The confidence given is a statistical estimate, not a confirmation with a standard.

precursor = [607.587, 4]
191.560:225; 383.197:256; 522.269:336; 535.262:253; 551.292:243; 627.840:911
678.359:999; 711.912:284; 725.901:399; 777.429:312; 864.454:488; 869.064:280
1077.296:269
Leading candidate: REEIQLKDLEPVLSVGVFNNK
Estimated confidence: 90%
Next best: none close
Modified residues: none
Formula: C108H179N29O34
Bond coverage: 6 of 20
From protein: Torsin-1B (Tor1b, Q9ER41)
Order not fixed by the main ion series: R1-E10, P11-V12, G16-V17, F18-K21
Assigned peaks: y4 (522.269) | b10++ (627.840) | y6 (678.359) | b12++ (725.901) | y7 (777.429) | y8 (864.454)

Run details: The sample is from Mus musculus. Enzyme used for proteolysis: trypsin. Tandem mass spectra were obtained on Orbitrap Exploris 480 by means of HCD fragmentation.